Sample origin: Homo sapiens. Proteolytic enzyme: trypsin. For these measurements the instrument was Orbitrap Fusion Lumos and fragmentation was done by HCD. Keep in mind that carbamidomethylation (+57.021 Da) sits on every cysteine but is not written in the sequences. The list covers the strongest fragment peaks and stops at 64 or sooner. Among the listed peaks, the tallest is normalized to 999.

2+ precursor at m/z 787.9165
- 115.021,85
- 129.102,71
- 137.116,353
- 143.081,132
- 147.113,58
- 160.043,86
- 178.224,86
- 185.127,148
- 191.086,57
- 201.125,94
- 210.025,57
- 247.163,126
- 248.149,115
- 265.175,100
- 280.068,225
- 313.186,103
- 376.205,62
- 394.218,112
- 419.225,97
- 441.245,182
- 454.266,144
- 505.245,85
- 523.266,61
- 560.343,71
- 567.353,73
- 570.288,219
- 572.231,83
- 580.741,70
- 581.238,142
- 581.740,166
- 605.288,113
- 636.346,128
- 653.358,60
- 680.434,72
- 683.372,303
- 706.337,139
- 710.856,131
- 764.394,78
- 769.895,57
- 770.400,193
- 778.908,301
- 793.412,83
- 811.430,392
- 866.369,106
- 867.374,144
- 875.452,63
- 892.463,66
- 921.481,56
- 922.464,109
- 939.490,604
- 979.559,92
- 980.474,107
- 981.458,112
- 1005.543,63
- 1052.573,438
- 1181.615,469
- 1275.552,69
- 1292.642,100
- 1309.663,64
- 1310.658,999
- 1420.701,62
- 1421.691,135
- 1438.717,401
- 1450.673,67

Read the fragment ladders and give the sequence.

Since the precursor at m/z 787.9165 has charge 2+, its neutral mass is 1573.818 Da.

y ions, from the C-terminus, starting at water plus a proton (19.018):
y1 185.127: +166.109 = R(+10.01)
y2 313.186: +128.059 = Q
y3 441.245: +128.059 = Q
y4 570.288: +129.043 = E
y5 683.372: +113.084 = L/I
y6 811.430: +128.058 = Q
y7 939.490: +128.060 = Q
y8 1052.573: +113.083 = L/I
y9 1181.615: +129.042 = E
y10 1310.658: +129.043 = E
y11 1438.717: +128.059 = Q
Step from the final y ion to the whole peptide (MH+): 136.11 = K(+8.01)

b ladder as read from the N-terminus, with a proton (1.007) as the base:
b(n) 265.175: +264.168 = residues left unassigned
b(n) 394.218: +129.043 = E
b(n) 523.266: +129.048 = E
b(n) 636.346: +113.080 = L/I
b(n) 892.463: +256.117 = a gap consistent with Q + Q
b(n) 1005.543: +113.080 = L/I

Spectrum assigned to K[+8.0142]QEELQQLEQQR[+10.0083] (calc. 1573.818 Da). The mass differences alone cannot distinguish L from I.

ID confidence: 0.99
Labelled peaks: y1 +R[+10.0083] = 185.127; y2 +Q = 313.186; y3 +Q = 441.245; y4 +E = 570.288; y5 +L = 683.372; y6 +Q = 811.430; y7 +Q = 939.490; y8 +L = 1052.573; y9 +E = 1181.615; y10 +E = 1310.658; y11 +Q = 1438.717; b2 +K[+8.0142]Q = 265.175; b3 +E = 394.218; b4 +E = 523.266; b5 +L = 636.346; b7 +QQ = 892.463; b8 +L = 1005.543; y6-H2O = 793.412; y7-H2O = 921.481; y7-NH3 = 922.464; y10-H2O = 1292.642; y11-H2O = 1420.701; y11-NH3 = 1421.691; y11-H2O++ = 710.856; b2-H2O = 247.163; b2-NH3 = 248.149; b3-H2O = 376.205; b4-H2O = 505.245; precursor-H2O++ = 778.908